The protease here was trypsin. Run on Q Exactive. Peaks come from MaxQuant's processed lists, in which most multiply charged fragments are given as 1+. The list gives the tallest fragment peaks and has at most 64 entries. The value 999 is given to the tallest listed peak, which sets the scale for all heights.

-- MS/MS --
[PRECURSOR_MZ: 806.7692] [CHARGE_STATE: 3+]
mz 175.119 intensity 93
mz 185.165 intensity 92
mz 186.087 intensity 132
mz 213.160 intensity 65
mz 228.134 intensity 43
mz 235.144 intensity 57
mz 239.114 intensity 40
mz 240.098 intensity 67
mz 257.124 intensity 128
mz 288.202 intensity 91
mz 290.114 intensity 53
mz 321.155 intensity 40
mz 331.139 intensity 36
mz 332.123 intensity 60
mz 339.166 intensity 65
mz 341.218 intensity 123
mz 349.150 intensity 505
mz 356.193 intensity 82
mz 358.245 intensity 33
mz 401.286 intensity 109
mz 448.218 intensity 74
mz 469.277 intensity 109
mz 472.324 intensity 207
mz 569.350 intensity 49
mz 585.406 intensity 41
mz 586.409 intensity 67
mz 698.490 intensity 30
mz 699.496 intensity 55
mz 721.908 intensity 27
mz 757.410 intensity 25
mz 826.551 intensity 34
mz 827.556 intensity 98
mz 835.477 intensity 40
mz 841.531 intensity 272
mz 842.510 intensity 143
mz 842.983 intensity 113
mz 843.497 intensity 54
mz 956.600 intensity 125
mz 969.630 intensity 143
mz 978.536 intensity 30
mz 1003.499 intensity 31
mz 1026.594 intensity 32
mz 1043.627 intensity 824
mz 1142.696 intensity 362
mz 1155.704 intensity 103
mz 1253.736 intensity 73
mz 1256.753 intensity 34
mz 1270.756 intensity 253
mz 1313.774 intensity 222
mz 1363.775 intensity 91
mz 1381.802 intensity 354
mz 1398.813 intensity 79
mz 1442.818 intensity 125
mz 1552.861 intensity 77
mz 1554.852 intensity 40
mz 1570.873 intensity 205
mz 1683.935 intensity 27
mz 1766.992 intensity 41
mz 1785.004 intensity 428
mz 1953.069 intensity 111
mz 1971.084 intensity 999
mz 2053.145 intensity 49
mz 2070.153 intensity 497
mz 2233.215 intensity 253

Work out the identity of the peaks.
175.119 y1 +R, 288.202 y2 +L, 401.286 y3 +I, 841.531 y7, 969.630 y8 +K, 1155.704 y9 +W, 1256.753 y10 +T, 1313.774 y11 +G, 1442.818 y12 +E, 721.908 y12^2+, 1570.873 y13 +Q, 1785.004 y15 +TL, 1971.084 y16 +W, 2070.153 y17 +V, 2233.215 y18 +Y, 186.087 b2 +NA, 349.150 b3 +Y, 448.218 b4 +V, 1552.861 y13-18, 1766.992 y15-18, 1953.069 y16-18, 331.139 b3-18, 332.123 b3-17, 321.155 a3, 185.165 int. LV-28, 213.160 int. LV

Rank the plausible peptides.
NAYVWTLQEGTWKPMLVILR
How sure: firm, 99%

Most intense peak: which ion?
Identity of m/z 1971.084: y16 - the last 16 residues (WTLQEGTWKPMLVILR), charge 1+.

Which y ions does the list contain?
y1, y2, y3, y7, y8, y9, y10, y11, y12, y13, y15, y16, y17 and y18.